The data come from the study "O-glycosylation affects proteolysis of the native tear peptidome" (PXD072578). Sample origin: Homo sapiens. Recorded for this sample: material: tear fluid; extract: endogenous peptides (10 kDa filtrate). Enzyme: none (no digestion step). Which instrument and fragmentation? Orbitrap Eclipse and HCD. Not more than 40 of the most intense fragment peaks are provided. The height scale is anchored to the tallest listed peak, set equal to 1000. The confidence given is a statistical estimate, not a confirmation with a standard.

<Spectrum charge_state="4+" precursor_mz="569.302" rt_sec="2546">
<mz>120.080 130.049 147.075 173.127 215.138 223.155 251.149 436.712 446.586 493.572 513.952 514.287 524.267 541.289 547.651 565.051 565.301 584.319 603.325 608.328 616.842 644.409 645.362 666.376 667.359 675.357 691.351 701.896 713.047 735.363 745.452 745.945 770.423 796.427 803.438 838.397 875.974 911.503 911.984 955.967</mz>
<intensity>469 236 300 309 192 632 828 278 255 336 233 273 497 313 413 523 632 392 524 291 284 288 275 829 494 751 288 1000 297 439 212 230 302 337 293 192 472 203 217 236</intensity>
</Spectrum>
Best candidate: HLAMAPNHAVVSRMDKVERL (90%)
Modifications: none
Intensity explained: 61%
Bond coverage: 9 of 19
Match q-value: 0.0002
Taxon: Homo sapiens
Order not shown by the fragments: A3-M4, P6-N7, V11-D15, K16-L20
Ion assignments: 701.896 [y12++], 666.376 [y11++], 251.149 [b2], 675.357 [y18+++], 565.301 [prec-NH3++++ M+1], 223.155 [a2], 565.051 [prec-NH3++++], 524.267 [b5], 875.974 [y15++], 735.363 [b7], 584.319 [y15+++], 770.423 [y13++], 713.047 [y19+++], 608.328 [y10-NH3++], 644.409 [y5], 616.842 [y10++], 436.712 [b8++], 514.287 [y13+++ M+1], 513.952 [y13+++], 911.503 [y16++]